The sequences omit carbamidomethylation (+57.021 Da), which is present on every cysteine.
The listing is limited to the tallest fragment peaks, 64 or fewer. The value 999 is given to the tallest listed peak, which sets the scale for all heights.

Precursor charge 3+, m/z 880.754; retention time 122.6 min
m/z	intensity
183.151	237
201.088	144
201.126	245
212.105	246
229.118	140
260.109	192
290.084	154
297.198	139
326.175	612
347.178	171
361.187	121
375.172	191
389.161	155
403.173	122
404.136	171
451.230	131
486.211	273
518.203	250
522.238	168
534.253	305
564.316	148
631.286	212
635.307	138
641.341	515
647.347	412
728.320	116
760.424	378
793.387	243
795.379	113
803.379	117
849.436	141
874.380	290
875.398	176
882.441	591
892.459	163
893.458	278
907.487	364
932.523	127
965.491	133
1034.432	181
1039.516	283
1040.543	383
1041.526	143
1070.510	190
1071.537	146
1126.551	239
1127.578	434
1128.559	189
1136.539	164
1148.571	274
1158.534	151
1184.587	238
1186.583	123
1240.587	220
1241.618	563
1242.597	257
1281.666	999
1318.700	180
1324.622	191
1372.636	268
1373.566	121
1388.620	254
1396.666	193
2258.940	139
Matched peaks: a_2 201.126, int PGG 212.105, b_2 229.118, int PLD 326.175, int PGGYF 522.238, y_5 534.253, b_5 631.286, y_6 647.347, y_7 760.424, y_16-NH3^2+ 875.398, y_8 907.487, y_20^2+ 1126.551, y_10 1127.578, y_11 1184.587, y_12 1281.666, y_13 1396.666
Match: DLCELNECPLDPGGYFIINGSEK, very high
Modifications: only the fixed ones
Formula: C114H174N28O40S2
Theoretical neutral mass: 2639.1884 Da
Intensity explained: 35%
Backbone bonds with an ion: 11 of 22
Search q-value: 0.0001
Species: Homo sapiens
Observed mass: 2639.240 Da

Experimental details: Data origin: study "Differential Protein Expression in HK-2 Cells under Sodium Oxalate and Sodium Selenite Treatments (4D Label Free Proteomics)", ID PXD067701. Source species: Homo sapiens. Sample conditions: strain: HK-2; material: cells. Proteolysis was carried out with trypsin. Acquired on Q Exactive with HCD.